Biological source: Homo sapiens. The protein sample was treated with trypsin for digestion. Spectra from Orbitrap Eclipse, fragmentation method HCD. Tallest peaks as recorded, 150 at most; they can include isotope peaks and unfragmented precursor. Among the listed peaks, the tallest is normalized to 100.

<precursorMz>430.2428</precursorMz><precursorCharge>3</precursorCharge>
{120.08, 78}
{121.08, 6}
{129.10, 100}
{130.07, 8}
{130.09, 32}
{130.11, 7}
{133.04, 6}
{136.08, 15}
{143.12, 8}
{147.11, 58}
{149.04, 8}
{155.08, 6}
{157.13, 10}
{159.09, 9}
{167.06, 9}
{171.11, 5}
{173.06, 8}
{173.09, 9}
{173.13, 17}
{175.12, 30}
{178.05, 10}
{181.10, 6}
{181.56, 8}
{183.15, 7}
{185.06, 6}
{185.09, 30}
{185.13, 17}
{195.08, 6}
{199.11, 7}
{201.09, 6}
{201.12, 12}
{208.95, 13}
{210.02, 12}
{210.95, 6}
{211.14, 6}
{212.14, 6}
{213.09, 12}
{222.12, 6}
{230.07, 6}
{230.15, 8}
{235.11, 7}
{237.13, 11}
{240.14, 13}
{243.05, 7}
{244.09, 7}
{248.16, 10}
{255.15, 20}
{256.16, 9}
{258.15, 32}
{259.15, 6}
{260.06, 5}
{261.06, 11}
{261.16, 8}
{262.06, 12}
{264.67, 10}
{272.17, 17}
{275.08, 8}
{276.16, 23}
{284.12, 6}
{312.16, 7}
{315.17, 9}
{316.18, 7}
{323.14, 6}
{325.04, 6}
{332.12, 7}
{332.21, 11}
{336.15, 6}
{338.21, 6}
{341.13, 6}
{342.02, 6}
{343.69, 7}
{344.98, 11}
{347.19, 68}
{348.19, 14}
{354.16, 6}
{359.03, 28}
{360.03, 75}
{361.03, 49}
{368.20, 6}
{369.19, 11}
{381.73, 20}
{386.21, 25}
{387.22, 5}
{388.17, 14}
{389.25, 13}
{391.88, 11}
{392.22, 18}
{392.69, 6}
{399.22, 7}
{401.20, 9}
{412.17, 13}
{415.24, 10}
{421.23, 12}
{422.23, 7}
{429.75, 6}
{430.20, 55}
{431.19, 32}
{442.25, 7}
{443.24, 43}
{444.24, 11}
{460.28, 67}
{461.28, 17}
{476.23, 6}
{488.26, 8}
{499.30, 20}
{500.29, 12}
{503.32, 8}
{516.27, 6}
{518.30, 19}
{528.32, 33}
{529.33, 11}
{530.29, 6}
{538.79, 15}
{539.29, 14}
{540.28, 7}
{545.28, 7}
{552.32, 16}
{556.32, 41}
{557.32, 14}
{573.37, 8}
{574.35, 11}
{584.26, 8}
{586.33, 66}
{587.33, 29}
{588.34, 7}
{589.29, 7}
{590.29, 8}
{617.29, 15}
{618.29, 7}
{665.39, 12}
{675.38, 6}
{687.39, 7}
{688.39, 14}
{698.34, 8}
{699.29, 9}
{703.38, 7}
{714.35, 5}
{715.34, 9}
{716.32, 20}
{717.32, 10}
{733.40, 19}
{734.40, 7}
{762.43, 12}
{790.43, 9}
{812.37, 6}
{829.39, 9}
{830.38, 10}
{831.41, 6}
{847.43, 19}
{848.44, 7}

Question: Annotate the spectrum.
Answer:
| m/z | ion |
|---|---|
| 120.08 | immonium F |
| 121.08 | immonium F iso1 |
| 175.12 | y1 |
| 222.12 | b4++ |
| 255.15 | y2-NH3 |
| 272.17 | y2 |
| 315.17 | b3 |
| 343.69 | b6-NH3++ |
| 348.19 | int(LFS) |
| 369.19 | y3-NH3 |
| 386.21 | y3 |
| 387.22 | y3 iso1 |
| 415.24 | y7-NH3++ |
| 443.24 | b4 |
| 444.24 | b4 iso1 |
| 499.30 | y4 |
| 528.32 | a5 |
| 529.33 | a5 iso1 |
| 556.32 | b5 |
| 557.32 | b5 iso1 |
| 586.33 | y5 |
| 587.33 | y5 iso1 |
| 588.34 | y5 iso2 |
| 703.38 | b6 |
| 733.40 | y6 |
| 734.40 | y6 iso1 |
| 790.43 | b7 |

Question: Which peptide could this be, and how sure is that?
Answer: GRTQLFSLNPR, high, 99%